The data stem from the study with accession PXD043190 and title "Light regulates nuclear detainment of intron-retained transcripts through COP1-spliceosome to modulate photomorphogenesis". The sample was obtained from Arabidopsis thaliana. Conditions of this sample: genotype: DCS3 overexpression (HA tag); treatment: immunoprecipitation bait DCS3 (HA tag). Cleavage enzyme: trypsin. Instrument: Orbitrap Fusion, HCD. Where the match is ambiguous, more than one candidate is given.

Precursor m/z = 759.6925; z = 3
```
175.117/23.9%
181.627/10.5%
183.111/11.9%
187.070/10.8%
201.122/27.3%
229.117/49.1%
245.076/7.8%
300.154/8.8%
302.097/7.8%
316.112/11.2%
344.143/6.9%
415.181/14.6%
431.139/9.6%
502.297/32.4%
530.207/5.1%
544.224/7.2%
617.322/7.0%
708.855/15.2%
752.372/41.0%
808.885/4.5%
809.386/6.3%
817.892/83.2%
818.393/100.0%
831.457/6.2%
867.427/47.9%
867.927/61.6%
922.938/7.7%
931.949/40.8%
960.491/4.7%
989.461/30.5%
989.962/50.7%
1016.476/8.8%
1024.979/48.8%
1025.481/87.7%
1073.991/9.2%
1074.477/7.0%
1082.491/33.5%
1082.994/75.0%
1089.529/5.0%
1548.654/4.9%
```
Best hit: LDADEVMSGNREETLDLVDR [almost certain, 99%]
Modifications: none
Calculated mass: 2276.0591 Da
Bonds covered: 14 of 19
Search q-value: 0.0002
Precursor neutral mass: 2276.056 Da
Order not fixed by the main ion series: G9-R11, T14-L15, L17-D19
Annotated peaks:
| m/z | ion |
|---|---|
| 175.117 | y1 |
| 502.297 | y4 |
| 617.322 | y5 |
| 831.457 | y7 |
| 960.491 | y8 |
| 1089.529 | y9 |
| 708.855 | y12^2+ |
| 752.372 | y13^2+ |
| 817.892 | y14^2+ |
| 867.427 | y15^2+ |
| 931.949 | y16^2+ |
| 989.461 | y17^2+ |
| 1024.979 | y18^2+ |
| 1082.491 | y19^2+ |
| 229.117 | b2 |
| 300.154 | b3 |
| 415.181 | b4 |
| 544.224 | b5 |
| 808.885 | y14-H2O^2+ |
| 809.386 | y14-NH3^2+ |
| 922.938 | y16-H2O^2+ |
| 201.122 | a2 |
| 187.070 | internal DA |
| 245.076 | internal DE |
| 302.097 | internal DAD |
| 316.112 | internal ADE |
| 344.143 | internal DEV |
| 431.139 | internal DADE |
| 818.393 | y14^2+ M+1 |
| 867.927 | y15^2+ M+1 |
| 989.962 | y17^2+ M+1 |
| 1025.481 | y18^2+ M+1 |
| 1082.994 | y19^2+ M+1 |